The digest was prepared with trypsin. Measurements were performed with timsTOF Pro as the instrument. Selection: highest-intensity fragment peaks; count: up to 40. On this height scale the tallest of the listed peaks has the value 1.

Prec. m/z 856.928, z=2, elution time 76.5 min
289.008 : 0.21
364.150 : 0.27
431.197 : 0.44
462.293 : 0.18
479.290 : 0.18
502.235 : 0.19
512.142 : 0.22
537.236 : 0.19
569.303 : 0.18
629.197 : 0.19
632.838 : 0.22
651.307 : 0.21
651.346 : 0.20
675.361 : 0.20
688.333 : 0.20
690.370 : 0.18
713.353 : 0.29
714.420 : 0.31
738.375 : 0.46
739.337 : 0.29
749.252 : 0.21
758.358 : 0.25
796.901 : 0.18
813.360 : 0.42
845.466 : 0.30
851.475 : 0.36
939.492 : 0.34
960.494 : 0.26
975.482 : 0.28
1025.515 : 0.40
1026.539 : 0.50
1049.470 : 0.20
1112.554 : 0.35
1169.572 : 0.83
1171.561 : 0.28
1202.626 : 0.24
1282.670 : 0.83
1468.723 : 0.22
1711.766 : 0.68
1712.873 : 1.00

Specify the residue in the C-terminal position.
R, arginine.

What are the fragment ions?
{"y5": 651.35, "y6": 738.38, "y7": 851.48, "y9": 1025.52, "y10": 1112.55, "y11": 1169.57, "y12": 1282.67, "y14": 1468.72, "b4": 431.20, "b7": 688.33, "b10": 975.48, "y12-H2O^2": 632.84}

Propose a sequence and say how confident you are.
{"MIGELGSSSISTLDFR": "99%"}

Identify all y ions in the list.
y5, y6, y7, y9, y10, y11, y12 and y14.